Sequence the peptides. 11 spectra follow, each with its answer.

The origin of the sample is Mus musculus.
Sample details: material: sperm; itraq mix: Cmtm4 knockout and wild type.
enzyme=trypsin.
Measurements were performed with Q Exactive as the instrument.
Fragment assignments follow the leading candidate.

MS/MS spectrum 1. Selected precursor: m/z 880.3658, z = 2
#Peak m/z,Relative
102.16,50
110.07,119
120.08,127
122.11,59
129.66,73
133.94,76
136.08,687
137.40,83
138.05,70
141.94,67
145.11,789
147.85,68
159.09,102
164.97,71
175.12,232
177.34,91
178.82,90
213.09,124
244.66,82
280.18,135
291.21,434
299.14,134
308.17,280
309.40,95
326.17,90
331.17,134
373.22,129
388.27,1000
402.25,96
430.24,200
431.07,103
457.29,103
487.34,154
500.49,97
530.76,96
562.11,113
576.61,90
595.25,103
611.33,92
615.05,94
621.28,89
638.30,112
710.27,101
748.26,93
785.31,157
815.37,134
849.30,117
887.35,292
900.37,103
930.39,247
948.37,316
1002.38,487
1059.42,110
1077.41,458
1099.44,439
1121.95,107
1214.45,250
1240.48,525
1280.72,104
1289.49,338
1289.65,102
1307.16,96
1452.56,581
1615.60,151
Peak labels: 748.26 [y6]; 849.30 [y7]; 948.37 [y8]; 1077.41 [y9]; 1240.48 [y10]; 1452.56 [y12]; 308.17 [b1]; 1059.42 [y9-H2O]; 280.18 [a1]; 136.08 [imm. Y]; 159.09 [imm. W]; 145.11 [intact tag]
Peptide matches:
  (+144.10)-YPDYEVTWADDGY plus a sodium ion in place of a proton (+21.982 Da), site not determined (0.90)

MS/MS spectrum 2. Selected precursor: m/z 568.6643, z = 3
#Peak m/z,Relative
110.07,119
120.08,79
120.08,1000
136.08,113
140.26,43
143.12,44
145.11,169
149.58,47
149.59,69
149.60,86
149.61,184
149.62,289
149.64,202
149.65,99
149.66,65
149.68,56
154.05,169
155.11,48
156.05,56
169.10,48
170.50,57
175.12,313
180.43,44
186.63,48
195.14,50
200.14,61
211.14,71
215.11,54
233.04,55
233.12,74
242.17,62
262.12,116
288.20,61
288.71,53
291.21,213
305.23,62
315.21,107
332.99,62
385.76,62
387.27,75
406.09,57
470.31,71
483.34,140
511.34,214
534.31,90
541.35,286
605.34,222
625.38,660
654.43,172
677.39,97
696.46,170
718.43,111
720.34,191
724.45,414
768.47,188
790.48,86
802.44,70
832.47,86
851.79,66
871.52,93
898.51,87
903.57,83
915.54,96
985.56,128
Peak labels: 175.12 [y1]; 288.20 [y2]; 387.27 [y3]; 534.31 [y4]; 605.34 [y5]; 718.43 [y6]; 832.47 [y7]; 315.21 [b2]; 511.34 [b4]; 625.38 [b6]; 724.45 [b7]; 871.52 [b8]; 985.56 [b9]; 470.31 [y4-CH4SO]; 541.35 [y5-CH4SO]; 654.43 [y6-CH4SO]; 768.47 [y7-CH4SO]; 915.54 [y8-CH4SO]; 483.34 [a4]; 696.46 [a7]; 262.12 [int FN]; 120.08 [imm. F]; 145.11 [intact tag]
Peptide matches:
  (+144.10)-LGPVGGVFNLAM(+15.99)VLR selected as M+1 (0.99)
Modifications: an iTRAQ 4-plex tag on the N-terminus and oxidation on M12; Chemical formula: C75[13C]3H131N20[15N]O19S; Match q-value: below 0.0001; Stretches of unproven order: L1-G2, P3-V4

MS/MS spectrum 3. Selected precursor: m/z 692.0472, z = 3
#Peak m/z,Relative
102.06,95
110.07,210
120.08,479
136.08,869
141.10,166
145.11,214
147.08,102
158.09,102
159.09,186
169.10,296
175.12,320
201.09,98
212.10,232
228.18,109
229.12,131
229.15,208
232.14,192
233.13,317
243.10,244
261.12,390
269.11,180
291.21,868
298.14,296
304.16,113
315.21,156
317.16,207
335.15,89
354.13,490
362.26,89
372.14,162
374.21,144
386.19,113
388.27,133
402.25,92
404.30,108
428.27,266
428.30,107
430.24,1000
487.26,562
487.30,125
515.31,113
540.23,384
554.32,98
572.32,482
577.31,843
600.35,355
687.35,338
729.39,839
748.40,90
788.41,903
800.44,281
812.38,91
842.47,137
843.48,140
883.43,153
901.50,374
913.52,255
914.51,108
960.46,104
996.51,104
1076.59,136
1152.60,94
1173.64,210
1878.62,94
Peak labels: 291.21 [y1]; 428.27 [y2]; 515.31 [y3]; 572.32 [y4]; 687.35 [y5]; 800.44 [y6]; 913.52 [y7]; 1076.59 [y8]; 1173.64 [y9]; 315.21 [b2]; 430.24 [b3]; 577.31 [b4]; 788.41 [b6]; 901.50 [b7]; 554.32 [y4-H2O]; 402.25 [a3]; 212.10 [int PN]; 229.12 [int LD]; 233.13 [int PY-CO]; 261.12 [int PY]; 374.21 [int LPY]; 110.07 [imm. H]; 120.08 [imm. F]; 136.08 [imm. Y]; 145.11 [intact tag]
Peptide matches:
  (+144.10)-GLDFPNLPYLIDGSHK(+144.10) (0.99)
Modifications: an iTRAQ 4-plex tag on the N-terminus and an iTRAQ 4-plex tag on K16; Chemical formula: C91[13C]6H148N22[15N]2O26; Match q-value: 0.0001; Stretches of unproven order: G1-L2, P5-N6

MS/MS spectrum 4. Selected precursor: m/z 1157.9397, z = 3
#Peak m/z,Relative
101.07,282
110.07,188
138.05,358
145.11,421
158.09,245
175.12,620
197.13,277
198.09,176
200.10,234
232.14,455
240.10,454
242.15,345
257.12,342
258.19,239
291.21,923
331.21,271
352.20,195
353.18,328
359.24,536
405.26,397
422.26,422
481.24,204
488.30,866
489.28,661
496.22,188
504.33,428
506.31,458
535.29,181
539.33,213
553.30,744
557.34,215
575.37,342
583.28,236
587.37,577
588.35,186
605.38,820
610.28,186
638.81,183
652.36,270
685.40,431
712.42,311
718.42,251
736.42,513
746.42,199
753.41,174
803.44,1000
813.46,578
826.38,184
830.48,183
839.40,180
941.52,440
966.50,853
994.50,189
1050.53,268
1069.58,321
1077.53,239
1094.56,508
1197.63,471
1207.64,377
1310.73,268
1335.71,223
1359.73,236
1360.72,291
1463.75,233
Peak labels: 175.12 [y1]; 232.14 [y2]; 331.21 [y3]; 489.28 [y5]; 588.35 [y6]; 746.42 [y8]; 803.44 [y9]; 966.50 [y10]; 1094.56 [y11]; 1207.64 [y12]; 1335.71 [y13]; 1463.75 [y14]; 258.19 [b1]; 359.24 [b2]; 557.34 [b4]; 685.40 [b5]; 813.46 [b6]; 941.52 [b7]; 1069.58 [b8]; 1197.63 [b9]; 1310.73 [b10]; 158.09 [y1-NH3]; 1077.53 [y11-NH3]; 539.33 [b4-H2O]; 200.10 [int AQ]; 242.15 [int QI]; 257.12 [int QQ]; 583.28 [int PTQQQ]; 101.07 [imm. Q]; 145.11 [intact tag]
Peptide matches:
  (+144.10)-ITPTQQQQQIQLDAQAAQQLQYGGTVGTVGR selected as M+1 (0.90)
Modifications: an iTRAQ 4-plex tag on the N-terminus; Chemical formula: C145[13C]3H244N45[15N]O50; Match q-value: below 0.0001; Stretches of unproven order: P3-T4, Q11-A17, G24-T25, G27-T28

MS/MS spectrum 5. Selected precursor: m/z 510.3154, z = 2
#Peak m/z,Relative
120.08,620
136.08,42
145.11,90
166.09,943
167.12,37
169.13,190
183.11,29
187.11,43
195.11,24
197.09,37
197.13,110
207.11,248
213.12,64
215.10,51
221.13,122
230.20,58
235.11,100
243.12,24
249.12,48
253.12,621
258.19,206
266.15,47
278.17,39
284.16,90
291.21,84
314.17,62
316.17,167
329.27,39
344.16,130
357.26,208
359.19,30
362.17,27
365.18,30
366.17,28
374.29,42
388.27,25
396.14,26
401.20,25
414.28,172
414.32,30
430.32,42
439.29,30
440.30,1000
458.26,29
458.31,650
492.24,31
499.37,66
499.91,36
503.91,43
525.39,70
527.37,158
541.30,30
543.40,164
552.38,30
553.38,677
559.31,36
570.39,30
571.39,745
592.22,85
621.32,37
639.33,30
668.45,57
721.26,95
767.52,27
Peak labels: 166.09 [y1]; 253.12 [y2]; 258.19 [b1]; 357.26 [b2]; 458.31 [b3]; 571.39 [b4]; 668.45 [b5]; 767.52 [b6]; 235.11 [y2-H2O]; 440.30 [b3-H2O]; 553.38 [b4-H2O]; 230.20 [a1]; 329.27 [a2]; 430.32 [a3]; 543.40 [a4]; 169.13 [int PV-CO]; 187.11 [int VS]; 197.13 [int PV]; 266.15 [int PVS-H2O]; 284.16 [int PVS]; 120.08 [imm. F]; 145.11 [intact tag]
Peptide matches:
  (+144.10)-LVTLPVSF (0.99)
Modifications: an iTRAQ 4-plex tag on the N-terminus; Chemical formula: C47[13C]3H82N9[15N]O12; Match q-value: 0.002; Stretches of unproven order: none

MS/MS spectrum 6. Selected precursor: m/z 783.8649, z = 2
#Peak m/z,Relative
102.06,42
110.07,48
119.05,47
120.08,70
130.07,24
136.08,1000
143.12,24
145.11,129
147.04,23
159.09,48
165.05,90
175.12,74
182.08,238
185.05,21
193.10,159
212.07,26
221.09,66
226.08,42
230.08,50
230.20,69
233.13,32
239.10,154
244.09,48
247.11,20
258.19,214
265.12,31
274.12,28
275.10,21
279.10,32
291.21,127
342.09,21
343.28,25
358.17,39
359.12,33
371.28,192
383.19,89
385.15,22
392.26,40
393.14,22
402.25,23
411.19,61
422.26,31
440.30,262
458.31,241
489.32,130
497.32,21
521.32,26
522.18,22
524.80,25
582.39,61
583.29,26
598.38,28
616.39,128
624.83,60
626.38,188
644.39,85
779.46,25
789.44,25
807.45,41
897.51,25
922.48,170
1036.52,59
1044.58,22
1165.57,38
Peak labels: 182.08 [y1]; 239.10 [y2]; 258.19 [b1]; 371.28 [b2]; 458.31 [b3]; 644.39 [b4]; 807.45 [b5]; 922.48 [b6]; 1036.52 [b7]; 1165.57 [b8]; 221.09 [y2-H2O]; 440.30 [b3-H2O]; 626.38 [b4-H2O]; 789.44 [b5-H2O]; 230.20 [a1]; 343.28 [a2]; 616.39 [a4]; 779.46 [a5]; 226.08 [int NE-H2O]; 230.08 [int DN]; 244.09 [int NE]; 274.12 [int SW]; 279.10 [int YD]; 359.12 [int DNE]; 393.14 [int YDN]; 522.18 [int YDNE]; 102.06 [imm. E]; 136.08 [imm. Y]; 159.09 [imm. W]; 145.11 [intact tag]
Peptide matches:
  (+144.10)-LISWYDNEYGY (0.99)
Modifications: an iTRAQ 4-plex tag on the N-terminus; Chemical formula: C72[13C]3H99N14[15N]O22; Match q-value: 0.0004; Stretches of unproven order: none

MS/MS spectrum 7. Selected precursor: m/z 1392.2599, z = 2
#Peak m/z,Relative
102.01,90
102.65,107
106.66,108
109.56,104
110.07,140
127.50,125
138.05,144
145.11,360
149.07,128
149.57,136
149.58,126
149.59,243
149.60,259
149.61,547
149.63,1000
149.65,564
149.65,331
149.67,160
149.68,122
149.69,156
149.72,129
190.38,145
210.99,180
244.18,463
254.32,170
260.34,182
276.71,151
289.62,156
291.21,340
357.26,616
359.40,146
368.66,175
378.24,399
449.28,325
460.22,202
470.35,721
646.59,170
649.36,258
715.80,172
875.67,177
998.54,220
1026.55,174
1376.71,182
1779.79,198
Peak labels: 291.21 [y1]; 378.24 [y2]; 449.28 [y3]; 649.36 [y5]; 998.54 [y8]; 244.18 [b1]; 357.26 [b2]; 470.35 [b3]; 145.11 [intact tag]
Peptide matches:
  (+144.10)-VILPVSVDEYQVGQLYSVAEASK(+144.10) selected as M+1 (0.90)
Modifications: an iTRAQ 4-plex tag on the N-terminus and an iTRAQ 4-plex tag on K23; Chemical formula: C121[13C]6H204N28[15N]2O39; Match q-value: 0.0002; Stretches of unproven order: P4-L15, Y16-V18, A19-E20

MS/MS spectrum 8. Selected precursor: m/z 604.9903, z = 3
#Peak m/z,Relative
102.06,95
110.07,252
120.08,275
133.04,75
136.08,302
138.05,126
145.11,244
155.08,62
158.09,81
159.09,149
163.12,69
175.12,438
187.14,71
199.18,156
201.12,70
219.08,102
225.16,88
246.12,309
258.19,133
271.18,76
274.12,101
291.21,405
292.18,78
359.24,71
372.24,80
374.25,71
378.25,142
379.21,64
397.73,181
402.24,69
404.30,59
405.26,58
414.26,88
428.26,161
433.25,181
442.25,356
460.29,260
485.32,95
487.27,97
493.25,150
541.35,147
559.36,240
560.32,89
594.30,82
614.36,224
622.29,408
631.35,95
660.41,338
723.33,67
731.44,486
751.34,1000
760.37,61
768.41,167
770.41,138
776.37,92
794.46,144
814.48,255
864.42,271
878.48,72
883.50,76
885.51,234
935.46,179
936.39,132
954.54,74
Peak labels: 175.12 [y1]; 359.24 [y3]; 460.29 [y4]; 559.36 [y5]; 660.41 [y6]; 731.44 [y7]; 878.48 [y8]; 158.09 [y1-NH3]; 271.18 [y2-NH3]; 541.35 [y5-H2O]; 814.48 [y8-CH4SO]; 885.51 [y9-CH4SO]; 102.06 [imm. E]; 136.08 [imm. Y]; 145.11 [intact tag]
Peptide matches:
  (+144.10)-YSPEEIAM(+15.99)ATVTALR selected as M+1 (0.90)
Modifications: an iTRAQ 4-plex tag on the N-terminus and oxidation on M8; Chemical formula: C76[13C]3H130N19[15N]O26S; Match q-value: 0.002; Stretches of unproven order: Y1-A7, A13-L14

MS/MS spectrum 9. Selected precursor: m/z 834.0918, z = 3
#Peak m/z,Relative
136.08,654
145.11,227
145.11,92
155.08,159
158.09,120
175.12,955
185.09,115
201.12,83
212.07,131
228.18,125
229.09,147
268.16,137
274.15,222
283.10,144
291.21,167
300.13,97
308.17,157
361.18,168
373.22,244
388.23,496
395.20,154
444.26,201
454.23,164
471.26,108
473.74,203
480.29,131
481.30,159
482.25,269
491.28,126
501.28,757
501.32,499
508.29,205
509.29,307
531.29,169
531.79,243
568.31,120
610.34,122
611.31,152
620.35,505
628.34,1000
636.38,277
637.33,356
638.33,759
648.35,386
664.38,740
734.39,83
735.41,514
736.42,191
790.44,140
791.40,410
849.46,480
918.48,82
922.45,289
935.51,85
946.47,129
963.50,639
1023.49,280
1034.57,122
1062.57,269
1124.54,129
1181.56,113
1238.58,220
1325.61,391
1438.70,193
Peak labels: 175.12 [y1]; 361.18 [y3]; 531.29 [y5]; 628.34 [y6]; 791.40 [y7]; 922.45 [y8]; 1023.49 [y9]; 1124.54 [y10]; 1181.56 [y11]; 1238.58 [y12]; 1325.61 [y13]; 1438.70 [y14]; 388.23 [b2]; 501.32 [b3]; 664.38 [b4]; 735.41 [b5]; 849.46 [b6]; 963.50 [b7]; 482.25 [b7^2]; 1062.57 [b8]; 531.79 [b8^2]; 158.09 [y1-NH3]; 611.31 [y6-NH3]; 946.47 [b7-NH3]; 473.74 [b7-NH3^2]; 636.38 [a4]; 935.51 [a7]; 1034.57 [a8]; 155.08 [int PG]; 201.12 [int LS]; 229.09 [int NN]; 268.16 [int PGI]; 300.13 [int ANN]; 454.23 [int PGIAD]; 136.08 [imm. Y]; 145.11 [intact tag]
Peptide matches:
  K(+144.10)DLYANNVLSGGTTMYPGIADR (0.98)
Modifications: an iTRAQ 4-plex tag on K1; Chemical formula: C106[13C]3H174N29[15N]O35S; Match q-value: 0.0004; Stretches of unproven order: K1-D2, G18-I19, A20-D21

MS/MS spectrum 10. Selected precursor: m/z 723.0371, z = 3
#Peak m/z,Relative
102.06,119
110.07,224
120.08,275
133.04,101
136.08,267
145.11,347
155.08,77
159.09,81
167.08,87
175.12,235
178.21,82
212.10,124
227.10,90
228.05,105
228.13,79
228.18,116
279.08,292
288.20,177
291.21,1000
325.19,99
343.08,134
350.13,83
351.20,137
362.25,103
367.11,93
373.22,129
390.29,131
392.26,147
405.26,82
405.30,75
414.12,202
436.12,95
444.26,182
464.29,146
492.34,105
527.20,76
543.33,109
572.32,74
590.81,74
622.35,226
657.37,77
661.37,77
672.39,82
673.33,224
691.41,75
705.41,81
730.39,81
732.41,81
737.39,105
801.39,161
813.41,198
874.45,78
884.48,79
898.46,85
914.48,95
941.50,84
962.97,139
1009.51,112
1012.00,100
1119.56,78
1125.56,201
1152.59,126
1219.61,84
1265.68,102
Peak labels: 291.21 [y1]; 392.26 [y2]; 622.35 [y4]; 737.39 [y5]; 874.45 [y6]; 373.22 [b2]; 444.26 [b3]; 543.33 [b4]; 657.37 [b5]; 102.06 [imm. E]; 110.07 [imm. H]; 145.11 [intact tag]
Peptide matches:
  (+144.10)-VEAVNMAEGIIHDTETK(+144.10) + a sodium ion in place of a proton (+21.982 Da) (site open) (0.90)

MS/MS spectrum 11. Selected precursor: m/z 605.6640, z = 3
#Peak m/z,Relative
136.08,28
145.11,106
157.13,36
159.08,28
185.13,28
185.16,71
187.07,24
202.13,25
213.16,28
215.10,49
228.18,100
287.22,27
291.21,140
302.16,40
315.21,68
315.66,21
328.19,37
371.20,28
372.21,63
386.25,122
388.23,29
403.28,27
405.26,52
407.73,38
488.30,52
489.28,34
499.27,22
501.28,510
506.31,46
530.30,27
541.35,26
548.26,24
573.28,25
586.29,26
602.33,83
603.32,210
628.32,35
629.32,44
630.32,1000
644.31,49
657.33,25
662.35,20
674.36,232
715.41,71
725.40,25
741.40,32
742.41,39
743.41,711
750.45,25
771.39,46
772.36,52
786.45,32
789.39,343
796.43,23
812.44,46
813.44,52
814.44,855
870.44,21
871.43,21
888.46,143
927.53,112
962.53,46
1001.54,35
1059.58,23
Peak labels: 291.21 [y1]; 405.26 [y2]; 506.31 [y3]; 603.32 [y4]; 302.16 [y4^2]; 674.36 [y5]; 789.39 [y6]; 888.46 [y7]; 1001.54 [y8]; 202.13 [b1]; 315.21 [b2]; 386.25 [b3]; 501.28 [b4]; 630.32 [b5]; 743.41 [b6]; 814.44 [b7]; 927.53 [b8]; 388.23 [y2-NH3]; 488.30 [y3-H2O]; 489.28 [y3-NH3]; 586.29 [y4-NH3]; 657.33 [y5-NH3]; 772.36 [y6-NH3]; 870.44 [y7-H2O]; 871.43 [y7-NH3]; 725.40 [b6-H2O]; 796.43 [b7-H2O]; 287.22 [a2]; 602.33 [a5]; 715.41 [a6]; 786.45 [a7]; 157.13 [int LA-CO]; 159.08 [int AD-CO]; 185.13 [int LA]; 185.16 [int LV-CO]; 187.07 [int AD]; 213.16 [int LV]; 215.10 [int VD]; 328.19 [int LVD]; 145.11 [intact tag]
Peptide matches:
  (+144.10)-GLADELALVDAD(-18.01)TNK(+144.10) (0.85)
  none of these (0.15)
Modifications: an iTRAQ 4-plex tag on the N-terminus, dehydration on D12 and an iTRAQ 4-plex tag on K15; Chemical formula: C73[13C]6H131N19[15N]2O27; Stretches of unproven order: none